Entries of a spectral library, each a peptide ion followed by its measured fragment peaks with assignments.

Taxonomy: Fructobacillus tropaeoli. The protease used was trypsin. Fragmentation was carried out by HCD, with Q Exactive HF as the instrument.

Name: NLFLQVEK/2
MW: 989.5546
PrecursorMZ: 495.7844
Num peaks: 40
70.066 8
72.081 20 imm(V)
84.045 5 imm(E-H2O)
84.081 7 imm(K-NH3)
86.097 100 imm(L/I)
87.056 7 a1
88.040 26
101.071 14 imm(Q)
116.071 8
120.081 23 imm(F)
129.102 11 y1-H2O
130.086 9 y1-NH3
141.102 5
143.081 6
147.112 15 y1
155.117 15
161.092 7
183.113 21
185.164 5
187.144 5
189.088 5
199.181 5
200.139 96 a2
212.577 15
212.602 5
228.134 16 b2
233.164 9 int LF-CO
242.150 7 int LQ
258.145 6 y2-H2O
261.160 5 int LF
271.143 5
276.154 8 y2
303.729 5
341.150 5
375.226 14 y3
389.218 16 int FLQ
486.256 5 y4-NH3
503.279 7 y4
616.365 14 y5
763.433 10 y6
Confidence: 99%

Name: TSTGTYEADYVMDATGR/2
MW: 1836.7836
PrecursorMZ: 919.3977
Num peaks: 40
74.061 100 a1
86.097 12
116.070 9
136.076 45 imm(Y)
143.081 14
159.076 22 int TG
161.092 24 a2
171.076 23 b2-H2O
175.119 14 y1
189.087 33 b2
202.082 20
228.098 18
228.134 10
232.140 20 y2
237.123 16 int TY-CO
242.113 30 int TGT-H2O
260.124 22 int TGT
265.118 16 int TY
272.125 23 b3-H2O
293.113 26 int YE
301.149 8
303.746 30
304.129 13
311.133 17
329.146 29 b4-H2O
333.188 26 y3
347.155 12 b4
377.139 8
394.169 25
404.224 74 y4
405.173 12
412.181 28
430.192 27 b5-H2O
519.251 27 y5
534.219 11
575.244 11
593.254 12 b6-H2O
650.290 42 y6
712.980 10
749.360 21 y7
Confidence: 99%